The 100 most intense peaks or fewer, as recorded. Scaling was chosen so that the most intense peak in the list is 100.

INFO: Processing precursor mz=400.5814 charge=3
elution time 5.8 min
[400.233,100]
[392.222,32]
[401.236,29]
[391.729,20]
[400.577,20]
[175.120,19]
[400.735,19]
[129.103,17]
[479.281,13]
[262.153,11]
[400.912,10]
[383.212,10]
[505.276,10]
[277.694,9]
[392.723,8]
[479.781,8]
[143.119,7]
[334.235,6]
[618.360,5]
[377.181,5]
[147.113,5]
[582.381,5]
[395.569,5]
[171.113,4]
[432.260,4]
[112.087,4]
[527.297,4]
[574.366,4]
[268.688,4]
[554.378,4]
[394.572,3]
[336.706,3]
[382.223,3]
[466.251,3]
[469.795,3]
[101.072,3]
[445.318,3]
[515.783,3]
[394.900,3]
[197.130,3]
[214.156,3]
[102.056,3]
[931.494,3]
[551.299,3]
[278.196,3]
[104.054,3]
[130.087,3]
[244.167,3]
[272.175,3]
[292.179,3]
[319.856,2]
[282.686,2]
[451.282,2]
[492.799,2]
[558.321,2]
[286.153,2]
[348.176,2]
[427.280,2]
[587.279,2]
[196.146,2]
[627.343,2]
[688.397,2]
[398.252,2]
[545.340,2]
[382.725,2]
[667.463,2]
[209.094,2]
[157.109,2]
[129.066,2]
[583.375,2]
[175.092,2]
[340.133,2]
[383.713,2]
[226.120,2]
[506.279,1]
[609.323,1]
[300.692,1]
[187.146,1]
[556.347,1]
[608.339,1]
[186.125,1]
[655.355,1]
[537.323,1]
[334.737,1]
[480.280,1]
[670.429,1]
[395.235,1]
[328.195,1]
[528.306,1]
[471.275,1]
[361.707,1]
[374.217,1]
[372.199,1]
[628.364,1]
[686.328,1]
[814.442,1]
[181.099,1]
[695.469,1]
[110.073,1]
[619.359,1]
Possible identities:
1) RKPSIIKDSR (confidence 99%)
PTMs: none; Elemental formula: C51H94N18O15; Calculated monoisotopic mass: 1198.7146 Da; Precursor error: +6.5 ppm; Explained intensity: 16%; Backbone bonds with an ion: 5 of 9; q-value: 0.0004; Taxon: Acididesulfobacillus acetoxydans; Order taken from the database: R1-I5
Fragment annotation: 175.120 [y1] | 262.153 [y2] | 505.276 [y4] | 618.360 [y5] | 377.181 [y3] | 582.381 [b5] | 112.087 [R-17 immonium] | 554.378 [a5] | 394.572 [prec-18^3] | 469.795 [b8^2] | 394.900 [prec-17^3] | 282.686 [b5-18^2] | 451.282 [b4-18] | 667.463 [a6] | 157.109 [y1-18] | 506.279 [y4 13C] | 395.235 [prec-17^3 13C] | 695.469 [b6] | 619.359 [y5 13C]

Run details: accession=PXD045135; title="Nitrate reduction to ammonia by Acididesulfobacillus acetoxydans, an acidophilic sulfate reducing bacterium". Sample from Acididesulfobacillus acetoxydans. The enzyme used for digestion was trypsin. The measurements used Orbitrap Exploris 480 as the mass spectrometer and HCD for fragmentation.